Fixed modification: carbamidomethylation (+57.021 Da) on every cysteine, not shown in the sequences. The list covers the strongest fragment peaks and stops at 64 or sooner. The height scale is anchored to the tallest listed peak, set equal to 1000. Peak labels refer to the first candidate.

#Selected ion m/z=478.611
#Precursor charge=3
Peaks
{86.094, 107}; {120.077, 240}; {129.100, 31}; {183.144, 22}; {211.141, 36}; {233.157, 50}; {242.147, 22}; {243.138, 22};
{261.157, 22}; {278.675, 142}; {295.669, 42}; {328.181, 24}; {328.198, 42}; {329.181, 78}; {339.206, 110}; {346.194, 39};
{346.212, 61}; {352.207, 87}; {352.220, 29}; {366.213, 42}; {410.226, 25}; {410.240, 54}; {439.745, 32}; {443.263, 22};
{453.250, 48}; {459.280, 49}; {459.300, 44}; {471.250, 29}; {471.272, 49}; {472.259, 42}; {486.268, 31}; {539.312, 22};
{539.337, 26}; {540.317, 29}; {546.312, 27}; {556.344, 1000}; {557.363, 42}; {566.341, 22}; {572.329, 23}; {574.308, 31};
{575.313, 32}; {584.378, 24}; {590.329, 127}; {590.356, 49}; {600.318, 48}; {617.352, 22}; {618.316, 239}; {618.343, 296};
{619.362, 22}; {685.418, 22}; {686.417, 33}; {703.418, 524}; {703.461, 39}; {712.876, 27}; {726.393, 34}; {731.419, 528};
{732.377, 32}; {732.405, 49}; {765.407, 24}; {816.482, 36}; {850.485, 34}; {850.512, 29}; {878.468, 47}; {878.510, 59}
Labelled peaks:
mz,ion
346.21,y3
459.30,y4
556.34,y5
278.68,y5++
703.42,y6
352.21,y6++
816.48,y7
471.27,b5
618.34,b6
731.42,b7
366.21,b7++
439.75,b8++
328.20,y3-H2O
329.18,y3-NH3
539.31,y5-NH3
453.25,b5-H2O
600.32,b6-H2O
242.15,internal-IQ
410.24,internal-PIQA
486.27,internal-FPIQ
86.09,imm. L/I
Peptide call: GRGVTFLFPIQAK
Conf.: 99%
Molecular formula: C68H108N18O16
Monoisotopic mass: 1432.8191 Da
Bond coverage: 6 of 12
Protein match: Nucleolar RNA helicase 2 (DDX21, Q9NR30)
Taxon: Homo sapiens
Measured neutral mass: 1432.811 Da
Residues the ladder does not order: G1-T5, Q11-K13

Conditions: In terms of species, the sample is from Homo sapiens. Sample conditions: strain: 414C2 induced pluripotent stem cell line; material: cells. Protease: trypsin. Acquisition instrument: TripleTOF 5600.